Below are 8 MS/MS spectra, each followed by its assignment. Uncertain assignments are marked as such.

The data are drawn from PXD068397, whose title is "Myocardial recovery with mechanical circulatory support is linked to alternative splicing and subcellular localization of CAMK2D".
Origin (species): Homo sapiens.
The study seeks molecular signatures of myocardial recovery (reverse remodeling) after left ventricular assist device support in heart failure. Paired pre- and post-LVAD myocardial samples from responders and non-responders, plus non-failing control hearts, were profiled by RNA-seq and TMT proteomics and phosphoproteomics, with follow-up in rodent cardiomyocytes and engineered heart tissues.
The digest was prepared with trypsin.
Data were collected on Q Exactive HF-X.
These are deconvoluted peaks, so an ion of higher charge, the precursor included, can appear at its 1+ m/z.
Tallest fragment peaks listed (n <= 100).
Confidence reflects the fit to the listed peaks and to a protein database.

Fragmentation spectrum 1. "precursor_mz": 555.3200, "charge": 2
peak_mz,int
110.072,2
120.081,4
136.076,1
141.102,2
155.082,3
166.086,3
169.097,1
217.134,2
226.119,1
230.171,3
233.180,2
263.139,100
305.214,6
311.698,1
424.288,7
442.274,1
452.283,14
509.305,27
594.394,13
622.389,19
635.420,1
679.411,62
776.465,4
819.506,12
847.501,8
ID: (tmtpro)-FGLGPAPF
Assignment confidence: very strong
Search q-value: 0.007
Ions assigned: 263.14 [y(2)+]; 679.41 [b(4)+]; 509.31 [b(2)+]; 622.39 [b(3)+]; 452.28 [b(1)+]; 594.39 [a(3)+]; 819.51 [a(6)+]; 847.50 [b(6)+]; 424.29 [a(1)+]; 305.21 [tag ion]; 776.47 [b(5)+]; 120.08 [immonium F]; 155.08 [internal GP]; 166.09 [y(1)+]; 141.10 [internal PA-CO]; 169.10 [internal PA]; 226.12 [internal GPA]

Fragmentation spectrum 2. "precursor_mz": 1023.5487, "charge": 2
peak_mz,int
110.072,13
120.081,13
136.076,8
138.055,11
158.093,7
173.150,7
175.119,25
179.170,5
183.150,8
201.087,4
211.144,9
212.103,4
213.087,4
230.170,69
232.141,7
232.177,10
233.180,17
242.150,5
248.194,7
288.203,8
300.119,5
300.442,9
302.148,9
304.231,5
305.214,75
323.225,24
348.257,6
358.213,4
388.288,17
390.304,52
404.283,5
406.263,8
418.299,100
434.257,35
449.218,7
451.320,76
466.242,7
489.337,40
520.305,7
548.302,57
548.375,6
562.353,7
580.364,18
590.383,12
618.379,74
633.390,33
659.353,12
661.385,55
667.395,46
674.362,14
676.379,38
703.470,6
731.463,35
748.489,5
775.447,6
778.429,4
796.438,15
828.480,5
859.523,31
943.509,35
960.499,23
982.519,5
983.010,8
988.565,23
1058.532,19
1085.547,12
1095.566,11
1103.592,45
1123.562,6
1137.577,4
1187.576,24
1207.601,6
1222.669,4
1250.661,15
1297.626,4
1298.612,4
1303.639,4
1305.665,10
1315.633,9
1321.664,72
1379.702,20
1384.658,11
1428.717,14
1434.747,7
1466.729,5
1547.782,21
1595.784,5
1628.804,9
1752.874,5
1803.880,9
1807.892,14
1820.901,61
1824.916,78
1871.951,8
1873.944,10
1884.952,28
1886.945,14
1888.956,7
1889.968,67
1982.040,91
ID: (tmtpro)-IAELQEDFESEK(tmtpro)
Assignment confidence: very strong
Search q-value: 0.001
Ions assigned: 418.30 [b(1)+]; 451.32 [y(1)+]; 305.21 [tag ion]; 618.38 [b(3)+]; 390.30 [a(1)+]; 667.40 [y(3)+]; 1103.59 [b(7)+]; 489.34 [b(2)+]; 731.46 [b(4)+]; 943.51 [y(5)+]; 859.52 [b(5)+]; 1187.58 [y(7)+]; 988.57 [b(6)+]; 1379.70 [b(9)+]; 1058.53 [y(6)+]; 580.36 [y(2)+]; 796.44 [y(4)+]; 1250.66 [b(8)+]; 1428.72 [y(9)+]; 120.08 [immonium F]; 590.38 [a(3)+]; 1315.63 [y(8)+]; 1628.80 [y(11)+]; 562.35 [y(2)-H2O+]; 703.47 [a(4)+]; 1595.78 [b(11)+]; 1466.73 [b(10)+]; 1298.61 [y(8)-NH3+]; 778.43 [y(4)-H2O+]; 1222.67 [a(8)+]; 1297.63 [y(8)-H2O+]

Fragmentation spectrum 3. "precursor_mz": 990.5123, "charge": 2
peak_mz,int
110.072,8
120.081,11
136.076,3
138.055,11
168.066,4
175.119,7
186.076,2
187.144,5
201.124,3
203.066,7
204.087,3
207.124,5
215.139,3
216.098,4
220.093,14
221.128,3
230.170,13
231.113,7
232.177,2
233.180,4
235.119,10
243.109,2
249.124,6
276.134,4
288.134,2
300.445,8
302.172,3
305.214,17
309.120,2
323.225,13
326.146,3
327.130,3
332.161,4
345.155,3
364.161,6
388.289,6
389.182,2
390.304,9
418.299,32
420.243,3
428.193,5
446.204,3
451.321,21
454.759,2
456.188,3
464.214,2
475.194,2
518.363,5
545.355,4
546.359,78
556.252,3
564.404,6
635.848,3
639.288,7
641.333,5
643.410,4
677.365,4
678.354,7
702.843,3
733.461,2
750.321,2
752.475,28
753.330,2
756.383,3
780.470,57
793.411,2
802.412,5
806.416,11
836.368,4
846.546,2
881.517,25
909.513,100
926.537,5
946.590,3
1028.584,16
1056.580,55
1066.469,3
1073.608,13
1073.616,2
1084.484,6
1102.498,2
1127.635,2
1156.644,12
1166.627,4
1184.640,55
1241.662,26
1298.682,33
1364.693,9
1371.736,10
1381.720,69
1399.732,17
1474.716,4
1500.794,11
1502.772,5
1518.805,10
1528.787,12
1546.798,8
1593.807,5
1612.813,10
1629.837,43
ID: (tmtpro)-LQPHEFQGGTFTISN
Assignment confidence: very strong
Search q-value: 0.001
Ions assigned: 909.51 [b(5)+]; 546.36 [b(2)+]; 1381.72 [b(10)-H2O+]; 780.47 [b(4)+]; 1056.58 [b(6)+]; 1184.64 [b(7)+]; 1629.84 [b(12)-H2O+]; 1298.68 [b(9)+]; 418.30 [b(1)+]; 752.48 [a(4)+]; 1241.66 [b(8)+]; 881.52 [a(5)+]; 305.21 [tag ion]; 1399.73 [b(10)+]; 1028.58 [a(6)+]; 220.09 [y(2)+]; 1156.64 [a(7)+]; 1528.79 [b(11)-H2O+]; 120.08 [immonium F]; 1371.74 [a(10)+]; 235.12 [internal PH]; 1518.81 [a(11)+]; 390.30 [a(1)+]; 110.07 [immonium H]; 1546.80 [b(11)+]; 639.29 [internal PHEFQ]; 231.11 [internal TF-H2O]; 203.07 [y(2)-NH3+]; 249.12 [internal TF]; 364.16 [internal PHE]; 187.14 [internal TI-CO]; 518.36 [a(2)+]; 207.12 [internal PH-CO]; 641.33 [b(9)-NH3++]; 643.41 [b(3)+]; 1166.63 [b(7)-H2O+]; 276.13 [internal FQ]; 216.10 [internal GGT]; 215.14 [internal TI]; 302.17 [internal TIS]; 201.12 [internal IS]; 221.13 [internal TF-CO]; 243.11 [internal QGG]

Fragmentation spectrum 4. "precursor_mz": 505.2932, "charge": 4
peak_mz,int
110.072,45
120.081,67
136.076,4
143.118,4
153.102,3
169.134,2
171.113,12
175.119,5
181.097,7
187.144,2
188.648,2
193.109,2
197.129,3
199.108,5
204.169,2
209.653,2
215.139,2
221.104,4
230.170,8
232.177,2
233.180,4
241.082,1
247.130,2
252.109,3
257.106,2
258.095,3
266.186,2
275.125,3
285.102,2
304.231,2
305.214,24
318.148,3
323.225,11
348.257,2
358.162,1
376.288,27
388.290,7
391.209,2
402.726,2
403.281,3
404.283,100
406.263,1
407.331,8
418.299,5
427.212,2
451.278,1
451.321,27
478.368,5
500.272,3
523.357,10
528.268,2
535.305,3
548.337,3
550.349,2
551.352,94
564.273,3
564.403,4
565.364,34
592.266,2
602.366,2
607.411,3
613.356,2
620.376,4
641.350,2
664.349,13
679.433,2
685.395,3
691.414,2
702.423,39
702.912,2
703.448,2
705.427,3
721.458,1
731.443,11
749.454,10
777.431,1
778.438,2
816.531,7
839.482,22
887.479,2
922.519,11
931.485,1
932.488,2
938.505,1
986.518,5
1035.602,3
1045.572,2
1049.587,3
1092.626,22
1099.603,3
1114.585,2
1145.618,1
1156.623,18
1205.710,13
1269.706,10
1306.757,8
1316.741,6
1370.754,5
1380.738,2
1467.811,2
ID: (tmtpro)-VFPTLGIM(ox)HHNK(tmtpro)
Assignment confidence: very strong
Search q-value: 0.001
Ions assigned: 404.28 [b(1)+]; 551.35 [b(2)+]; 120.08 [immonium F]; 110.07 [immonium H]; 702.42 [y(3)+]; 565.36 [y(2)+]; 376.29 [a(1)+]; 451.32 [y(1)+]; 305.21 [tag ion]; 839.48 [y(4)+]; 1092.63 [y(7)-CH4SO+]; 1156.62 [y(7)+]; 1205.71 [y(8)-CH4SO+]; 171.11 [internal LG]; 731.44 [b(4)-H2O+]; 922.52 [y(5)-CH4SO+]; 523.36 [a(2)+]; 749.45 [b(4)+]; 1269.71 [y(8)+]; 1306.76 [y(9)-CH4SO+]; 181.10 [internal PT-H2O]; 1316.74 [b(9)+]; 1370.75 [y(9)+]; 199.11 [internal PT]; 986.52 [y(5)+]; 143.12 [internal LG-CO]; 548.34 [y(2)-NH3+]; 197.13 [internal TL-H2O]; 275.13 [internal HH]; 1035.60 [y(6)-CH4SO+]; 318.15 [internal GIM(ox)]; 252.11 [internal HN]; 685.40 [y(3)-NH3+]; 1099.60 [y(6)+]; 285.10 [internal M(ox)H]; 1467.81 [y(10)+]; 257.11 [internal M(ox)H-CO]; 247.13 [internal HH-CO]; 187.14 [internal TL-CO]; 215.14 [internal TL]; 721.46 [a(4)+]

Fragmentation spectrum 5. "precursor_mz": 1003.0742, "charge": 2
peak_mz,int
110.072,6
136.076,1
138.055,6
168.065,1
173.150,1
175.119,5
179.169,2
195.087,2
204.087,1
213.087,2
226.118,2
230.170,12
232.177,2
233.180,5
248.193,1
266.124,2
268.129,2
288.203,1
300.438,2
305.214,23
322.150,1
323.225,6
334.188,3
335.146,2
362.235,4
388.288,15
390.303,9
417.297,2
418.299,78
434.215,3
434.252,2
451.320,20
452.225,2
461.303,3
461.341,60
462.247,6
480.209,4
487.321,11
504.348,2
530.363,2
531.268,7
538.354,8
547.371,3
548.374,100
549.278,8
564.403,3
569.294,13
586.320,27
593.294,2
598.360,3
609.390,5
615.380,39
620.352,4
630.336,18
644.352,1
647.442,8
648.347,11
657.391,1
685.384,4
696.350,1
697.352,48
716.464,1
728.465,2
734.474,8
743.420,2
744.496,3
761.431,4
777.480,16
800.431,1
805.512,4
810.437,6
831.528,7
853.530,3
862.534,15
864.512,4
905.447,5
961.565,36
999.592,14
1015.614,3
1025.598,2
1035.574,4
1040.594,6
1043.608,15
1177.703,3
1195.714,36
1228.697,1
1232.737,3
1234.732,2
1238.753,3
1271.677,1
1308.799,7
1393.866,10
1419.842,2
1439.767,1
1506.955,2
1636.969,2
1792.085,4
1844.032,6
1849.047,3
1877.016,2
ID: [+304.2071]-LC[+47.9847]QIPVHGASVPK[+304.2071]
Assignment confidence: weak
Ions assigned: 548.37 [y(2)+]; 418.30 [b(1)+]; 697.35 [b(3)+]; 1195.71 [y(9)+]; 305.21 [tag ion]; 451.32 [y(1)+]; 862.53 [y(6)+]; 999.59 [y(7)+]; 569.29 [b(2)+]; 390.30 [a(1)+]; 734.47 [y(4)+]; 647.44 [y(3)+]; 549.28 [internal PVHGAS]; 1308.80 [y(10)+]; 110.07 [immonium H]; 462.25 [internal PVHGA]; 810.44 [b(4)+]; 805.51 [y(5)+]; 1177.70 [y(9)-H2O+]; 598.36 [y(9)++]; 334.19 [internal PVH]; 195.09 [internal HG]; 530.36 [y(2)-H2O+]; 266.12 [internal HGA]; 1419.84 [y(11)-NH3+]; 716.46 [y(4)-H2O+]; 1271.68 [b(9)+]; 1439.77 [b(11)-H2O+]

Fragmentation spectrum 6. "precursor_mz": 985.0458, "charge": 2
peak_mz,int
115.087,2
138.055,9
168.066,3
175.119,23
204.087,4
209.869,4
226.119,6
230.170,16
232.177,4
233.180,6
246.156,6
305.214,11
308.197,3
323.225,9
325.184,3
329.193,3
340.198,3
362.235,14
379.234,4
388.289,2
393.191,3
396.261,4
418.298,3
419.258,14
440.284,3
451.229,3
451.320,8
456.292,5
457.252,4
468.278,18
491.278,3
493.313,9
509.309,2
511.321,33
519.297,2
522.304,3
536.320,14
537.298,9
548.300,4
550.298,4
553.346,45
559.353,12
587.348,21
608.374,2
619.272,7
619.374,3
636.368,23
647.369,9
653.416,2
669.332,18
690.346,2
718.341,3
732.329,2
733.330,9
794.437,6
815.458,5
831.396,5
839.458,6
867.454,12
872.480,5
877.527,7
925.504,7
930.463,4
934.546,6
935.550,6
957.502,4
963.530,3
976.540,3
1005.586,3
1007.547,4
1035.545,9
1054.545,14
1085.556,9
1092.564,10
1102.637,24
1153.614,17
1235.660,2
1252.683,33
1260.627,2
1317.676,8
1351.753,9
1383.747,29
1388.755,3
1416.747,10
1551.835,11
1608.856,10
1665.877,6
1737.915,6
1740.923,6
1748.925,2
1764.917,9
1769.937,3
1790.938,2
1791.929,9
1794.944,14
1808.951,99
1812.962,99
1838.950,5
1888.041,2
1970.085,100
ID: no confident match

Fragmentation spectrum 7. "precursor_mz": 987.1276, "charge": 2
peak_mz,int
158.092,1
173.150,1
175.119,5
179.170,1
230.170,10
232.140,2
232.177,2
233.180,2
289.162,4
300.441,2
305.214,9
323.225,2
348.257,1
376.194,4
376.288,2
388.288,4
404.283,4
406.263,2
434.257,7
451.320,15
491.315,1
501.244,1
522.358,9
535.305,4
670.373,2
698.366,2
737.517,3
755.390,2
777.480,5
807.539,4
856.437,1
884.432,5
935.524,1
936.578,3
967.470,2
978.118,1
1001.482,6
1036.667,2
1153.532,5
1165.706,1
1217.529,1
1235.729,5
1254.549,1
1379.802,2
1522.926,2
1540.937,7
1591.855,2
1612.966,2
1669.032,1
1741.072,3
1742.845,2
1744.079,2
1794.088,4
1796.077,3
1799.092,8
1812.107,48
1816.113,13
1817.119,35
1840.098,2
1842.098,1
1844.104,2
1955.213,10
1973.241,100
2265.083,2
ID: (tmtpro)-K(tmtpro)GIEESLRK(tmtpro) isolated at M+1
Assignment confidence: weak
Ions assigned: 451.32 [y(1)+]; 305.21 [tag ion]; 1235.73 [y(8)+]; 807.54 [y(4)+]; 737.52 [b(1)+]; 936.58 [y(5)+]; 1036.67 [b(4)+]; 1165.71 [b(5)+]; 978.12 [precursor-NH3++]

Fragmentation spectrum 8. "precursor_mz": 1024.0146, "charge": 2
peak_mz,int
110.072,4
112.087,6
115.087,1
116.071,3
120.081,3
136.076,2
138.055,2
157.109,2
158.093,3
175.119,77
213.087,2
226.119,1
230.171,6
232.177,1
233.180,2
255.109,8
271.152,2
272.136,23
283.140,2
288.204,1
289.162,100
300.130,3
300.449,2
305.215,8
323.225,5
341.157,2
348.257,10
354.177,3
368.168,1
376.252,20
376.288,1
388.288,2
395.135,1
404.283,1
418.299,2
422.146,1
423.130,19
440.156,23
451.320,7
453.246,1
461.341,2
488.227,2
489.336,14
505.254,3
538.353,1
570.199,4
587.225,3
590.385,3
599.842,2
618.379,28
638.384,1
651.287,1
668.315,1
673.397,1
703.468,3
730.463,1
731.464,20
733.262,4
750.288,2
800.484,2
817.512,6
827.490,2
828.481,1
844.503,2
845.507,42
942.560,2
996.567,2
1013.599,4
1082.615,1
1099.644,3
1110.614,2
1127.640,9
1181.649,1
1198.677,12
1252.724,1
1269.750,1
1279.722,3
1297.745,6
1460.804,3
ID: [+304.2071]-AIELNPANAVYFC[+47.9847]NR
Assignment confidence: weak
Ions assigned: 289.16 [y(2)+]; 175.12 [y(1)+]; 845.51 [b(5)+]; 618.38 [b(3)+]; 272.14 [y(2)-NH3+]; 440.16 [y(3)+]; 731.46 [b(4)+]; 376.25 [b(1)+]; 423.13 [y(3)-NH3+]; 489.34 [b(2)+]; 1198.68 [b(9)+]; 348.26 [a(1)+]; 1127.64 [b(8)+]; 305.22 [tag ion]; 817.51 [a(5)+]; 1297.75 [b(10)+]; 112.09 [immonium R-NH3]; 1013.60 [b(7)+]; 733.26 [y(5)-NH3+]; 570.20 [y(4)-NH3+]; 587.23 [y(4)+]; 354.18 [internal PANA]; 120.08 [immonium F]; 703.47 [a(4)+]; 1099.64 [a(8)+]; 1460.80 [b(11)+]; 590.39 [a(3)+]; 158.09 [y(1)-NH3+]; 283.14 [internal NPA]; 271.15 [y(2)-H2O+]; 996.57 [b(7)-NH3+]; 827.49 [b(5)-H2O+]; 136.08 [immonium Y]; 1110.61 [b(8)-NH3+]; 750.29 [y(5)+]; 157.11 [y(1)-H2O+]; 942.56 [b(6)+]; 461.34 [a(2)+]; 1181.65 [b(9)-NH3+]; 453.25 [internal PANAV]; 1269.75 [a(10)+]; 828.48 [b(5)-NH3+]; 422.15 [y(3)-H2O+]